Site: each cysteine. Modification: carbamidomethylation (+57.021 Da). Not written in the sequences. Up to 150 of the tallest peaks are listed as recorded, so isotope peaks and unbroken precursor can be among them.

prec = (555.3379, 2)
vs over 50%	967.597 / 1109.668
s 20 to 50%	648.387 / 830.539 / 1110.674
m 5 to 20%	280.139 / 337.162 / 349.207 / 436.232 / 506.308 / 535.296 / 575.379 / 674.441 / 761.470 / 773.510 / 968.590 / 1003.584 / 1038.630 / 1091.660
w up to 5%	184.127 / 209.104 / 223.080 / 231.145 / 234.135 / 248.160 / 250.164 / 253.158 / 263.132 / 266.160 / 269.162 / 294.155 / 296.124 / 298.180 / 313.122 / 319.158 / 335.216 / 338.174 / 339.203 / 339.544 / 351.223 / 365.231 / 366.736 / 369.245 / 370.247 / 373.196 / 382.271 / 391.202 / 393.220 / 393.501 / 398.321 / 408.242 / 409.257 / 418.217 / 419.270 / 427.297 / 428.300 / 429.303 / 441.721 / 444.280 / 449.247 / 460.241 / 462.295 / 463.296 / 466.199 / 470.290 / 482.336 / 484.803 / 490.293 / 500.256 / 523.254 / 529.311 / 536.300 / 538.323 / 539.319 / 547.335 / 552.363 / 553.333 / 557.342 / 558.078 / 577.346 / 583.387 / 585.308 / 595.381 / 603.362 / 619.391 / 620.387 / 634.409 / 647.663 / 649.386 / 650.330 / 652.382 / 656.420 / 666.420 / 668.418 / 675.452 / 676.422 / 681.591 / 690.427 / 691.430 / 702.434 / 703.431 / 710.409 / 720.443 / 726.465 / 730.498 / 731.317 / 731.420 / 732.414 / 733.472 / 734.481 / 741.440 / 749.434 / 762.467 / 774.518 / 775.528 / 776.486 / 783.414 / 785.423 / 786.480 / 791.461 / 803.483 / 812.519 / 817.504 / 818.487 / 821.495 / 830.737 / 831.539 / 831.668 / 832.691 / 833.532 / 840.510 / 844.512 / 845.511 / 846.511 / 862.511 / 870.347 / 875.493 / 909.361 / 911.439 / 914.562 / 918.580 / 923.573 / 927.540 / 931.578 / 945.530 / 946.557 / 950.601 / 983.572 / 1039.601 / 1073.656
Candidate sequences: {"AAHGVVLITTK": "99%"}
Chemical formula: C50H88N14O14 | Precursor mass error: +0.7 ppm | Cleavages seen: 9 of 10 | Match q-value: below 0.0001 | Precursor neutral mass: 1108.661 Da | Order taken from the database: T10-K11
Identified fragments: y2 at 248.160, y3 at 349.207, y4 at 462.295, y5 at 575.379, y6 at 674.441, y7 at 773.510, y8 at 830.539, y9 at 967.597, y10 at 1038.630, b3 at 280.139, b4 at 337.162, b5 at 436.232, b6 at 535.296, b7 at 648.387, b8 at 761.470, b9 at 862.511, y4-H2O at 444.280, y8-H2O at 812.519, b5-H2O at 418.217, b9-H2O at 844.512, a7 at 620.387, a8 at 733.472, prec at 1109.668, internal AH at 209.104, internal HGV at 294.155, b6 M+1 at 536.300, b7 M+1 at 649.386, a8 M+1 at 734.481, b8 M+1 at 762.467, y7 M+1 at 774.518, y8 M+1 at 831.539, b9-H2O M+1 at 845.511, b9-H2O M+2 at 846.511, prec M+1 at 1110.674

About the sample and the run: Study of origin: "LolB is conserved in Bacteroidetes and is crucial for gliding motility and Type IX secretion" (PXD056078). Sample from Flavobacterium johnsoniae. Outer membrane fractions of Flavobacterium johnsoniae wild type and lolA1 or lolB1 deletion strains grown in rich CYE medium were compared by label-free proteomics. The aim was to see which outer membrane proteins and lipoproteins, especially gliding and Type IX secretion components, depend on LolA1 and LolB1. For digestion, trypsin was used. MS instrument: timsTOF Pro.